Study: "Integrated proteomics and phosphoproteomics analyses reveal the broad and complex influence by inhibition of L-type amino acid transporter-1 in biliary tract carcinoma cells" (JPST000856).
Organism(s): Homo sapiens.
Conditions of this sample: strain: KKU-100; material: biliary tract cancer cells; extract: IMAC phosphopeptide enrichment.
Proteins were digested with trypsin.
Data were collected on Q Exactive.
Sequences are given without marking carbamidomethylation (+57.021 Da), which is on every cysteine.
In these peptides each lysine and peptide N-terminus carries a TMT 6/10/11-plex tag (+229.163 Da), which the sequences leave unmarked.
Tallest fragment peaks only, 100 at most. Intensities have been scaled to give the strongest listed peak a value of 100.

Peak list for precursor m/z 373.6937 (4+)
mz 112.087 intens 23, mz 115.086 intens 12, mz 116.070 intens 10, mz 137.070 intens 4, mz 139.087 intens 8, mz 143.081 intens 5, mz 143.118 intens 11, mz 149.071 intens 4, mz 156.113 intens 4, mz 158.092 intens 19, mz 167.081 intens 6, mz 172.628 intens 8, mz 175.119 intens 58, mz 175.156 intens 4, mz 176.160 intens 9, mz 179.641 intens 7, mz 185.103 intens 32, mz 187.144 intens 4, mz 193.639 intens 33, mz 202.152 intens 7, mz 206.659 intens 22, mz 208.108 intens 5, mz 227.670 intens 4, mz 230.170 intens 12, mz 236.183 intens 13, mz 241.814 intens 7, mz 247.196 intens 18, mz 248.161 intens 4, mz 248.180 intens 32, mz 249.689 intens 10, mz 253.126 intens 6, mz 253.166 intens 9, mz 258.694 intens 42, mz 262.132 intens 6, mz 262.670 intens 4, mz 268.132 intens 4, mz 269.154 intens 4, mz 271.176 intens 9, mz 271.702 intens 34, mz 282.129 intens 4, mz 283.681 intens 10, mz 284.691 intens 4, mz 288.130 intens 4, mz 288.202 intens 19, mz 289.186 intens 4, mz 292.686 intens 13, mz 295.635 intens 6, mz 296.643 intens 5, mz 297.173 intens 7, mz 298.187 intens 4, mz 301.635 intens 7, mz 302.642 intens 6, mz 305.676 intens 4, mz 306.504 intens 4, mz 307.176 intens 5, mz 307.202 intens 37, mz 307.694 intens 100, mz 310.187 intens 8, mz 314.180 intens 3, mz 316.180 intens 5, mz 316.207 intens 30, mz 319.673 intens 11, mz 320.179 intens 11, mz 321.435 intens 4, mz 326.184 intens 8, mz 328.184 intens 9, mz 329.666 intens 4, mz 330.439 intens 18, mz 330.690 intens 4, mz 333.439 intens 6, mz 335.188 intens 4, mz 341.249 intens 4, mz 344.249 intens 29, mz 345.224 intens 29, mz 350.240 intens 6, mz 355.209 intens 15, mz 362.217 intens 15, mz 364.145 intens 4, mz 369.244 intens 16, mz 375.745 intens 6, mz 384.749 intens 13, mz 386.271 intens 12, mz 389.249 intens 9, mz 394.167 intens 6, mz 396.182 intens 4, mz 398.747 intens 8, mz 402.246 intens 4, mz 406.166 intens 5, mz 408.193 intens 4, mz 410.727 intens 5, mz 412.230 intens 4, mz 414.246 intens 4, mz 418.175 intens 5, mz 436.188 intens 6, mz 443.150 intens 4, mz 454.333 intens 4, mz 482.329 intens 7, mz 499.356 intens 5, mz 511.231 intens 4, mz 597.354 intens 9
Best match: RLDT(ph)PAPEQR, good
Share of listed intensity explained: 25%
Organism: Homo sapiens
Peaks accounted for: R-NH3 immonium (112.087); y1-NH3+ (158.092); y1+ (175.119); b1++ (193.639); whole tag (230.170); b3++ (307.694); b1+ (386.271); b2-NH3+ (482.329); b2+ (499.356); b3-NH3+ (597.354)